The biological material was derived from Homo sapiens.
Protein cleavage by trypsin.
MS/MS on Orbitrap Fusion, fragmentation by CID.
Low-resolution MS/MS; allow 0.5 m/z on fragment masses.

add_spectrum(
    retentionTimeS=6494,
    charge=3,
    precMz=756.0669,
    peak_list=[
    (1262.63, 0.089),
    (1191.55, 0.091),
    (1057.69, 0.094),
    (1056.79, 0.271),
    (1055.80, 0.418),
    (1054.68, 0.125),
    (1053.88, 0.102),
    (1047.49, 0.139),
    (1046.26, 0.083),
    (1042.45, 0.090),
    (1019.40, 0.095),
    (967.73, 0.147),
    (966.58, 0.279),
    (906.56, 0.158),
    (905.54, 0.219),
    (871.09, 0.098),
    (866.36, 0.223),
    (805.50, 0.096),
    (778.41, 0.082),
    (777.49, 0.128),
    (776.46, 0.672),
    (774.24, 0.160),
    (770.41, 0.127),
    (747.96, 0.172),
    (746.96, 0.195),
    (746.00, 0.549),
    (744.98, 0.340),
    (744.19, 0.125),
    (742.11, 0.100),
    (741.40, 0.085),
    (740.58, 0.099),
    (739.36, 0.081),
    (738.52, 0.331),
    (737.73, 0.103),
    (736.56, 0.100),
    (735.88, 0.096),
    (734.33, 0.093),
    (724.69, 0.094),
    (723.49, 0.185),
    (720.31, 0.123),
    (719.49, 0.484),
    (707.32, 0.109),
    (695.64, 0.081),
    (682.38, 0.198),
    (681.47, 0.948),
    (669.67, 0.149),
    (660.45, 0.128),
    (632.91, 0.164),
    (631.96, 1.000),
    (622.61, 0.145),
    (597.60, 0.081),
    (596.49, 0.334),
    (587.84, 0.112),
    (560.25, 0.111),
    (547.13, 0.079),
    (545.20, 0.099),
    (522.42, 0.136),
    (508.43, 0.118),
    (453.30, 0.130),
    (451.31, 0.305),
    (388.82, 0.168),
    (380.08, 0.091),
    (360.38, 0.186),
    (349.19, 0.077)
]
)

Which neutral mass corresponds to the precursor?
2265.179 Da, which is the difference m/z − 1.00728 multiplied by 3.

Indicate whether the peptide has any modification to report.
Yes (a TMTpro tag on the N-terminus, oxidation on M5 and a TMTpro tag on K16).

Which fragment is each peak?
451.31 is y1, 508.43 is y2, 719.49 is y4, 776.46 is y5, 388.82 is y5^2+, 905.54 is y6, 453.30 is y6^2+, 866.36 is b5, 547.13 is b7^2+, 1191.55 is b8, 596.49 is b8^2+, 1262.63 is b9, 631.96 is b9^2+, 681.47 is b10^2+, 746.00 is b11^2+, 871.09 is b14-H2O^2+, 360.38 is y4^2+ or b4^2+, 720.31 is y4 isotope, 777.49 is y5 isotope, 906.56 is y6 isotope

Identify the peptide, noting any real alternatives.
(+304.21)-LDADM(+15.99)PEVAVEGPNGK(+304.21) (prob. 0.99)